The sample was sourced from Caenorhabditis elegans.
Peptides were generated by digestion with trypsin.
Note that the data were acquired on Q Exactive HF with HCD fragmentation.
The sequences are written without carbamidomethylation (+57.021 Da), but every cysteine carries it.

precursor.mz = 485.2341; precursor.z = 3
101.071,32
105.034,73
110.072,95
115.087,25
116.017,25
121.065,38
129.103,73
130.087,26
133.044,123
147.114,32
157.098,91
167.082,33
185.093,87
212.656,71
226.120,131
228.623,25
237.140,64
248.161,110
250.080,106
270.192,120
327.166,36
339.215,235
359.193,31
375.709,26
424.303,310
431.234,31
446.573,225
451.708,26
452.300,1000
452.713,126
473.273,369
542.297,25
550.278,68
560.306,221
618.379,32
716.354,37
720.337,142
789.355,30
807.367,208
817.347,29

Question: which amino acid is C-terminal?
Lysine (K)

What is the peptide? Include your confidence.
RIS(ph)IPSCSPQTK - secure, 99%

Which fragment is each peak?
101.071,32 Imm-Q
105.034,73 none
110.072,95 none
115.087,25 none
116.017,25 none
121.065,38 none
129.103,73 y_1-18
130.087,26 y_1-17
133.044,123 Imm-C(cam)
147.114,32 y_1
157.098,91 int(PS-28)
167.082,33 int(PS-18)
185.093,87 int(PS)
212.656,71 none
226.120,131 int(PQ)
228.623,25 y_4-17^2
237.140,64 y_4^2
248.161,110 y_2
250.080,106 none
270.192,120 b_2
327.166,36 int(PQT)
339.215,235 b_3-98
359.193,31 y_3-17
375.709,26 none
424.303,310 none
431.234,31 none
446.573,225 none
451.708,26 none
452.300,1000 b_4-98
452.713,126 y_8^2
473.273,369 y_4
542.297,25 y_5-18
550.278,68 b_4
560.306,221 y_5
618.379,32 none
716.354,37 b_6-18
720.337,142 y_6
789.355,30 y_7-18
807.367,208 y_7
817.347,29 none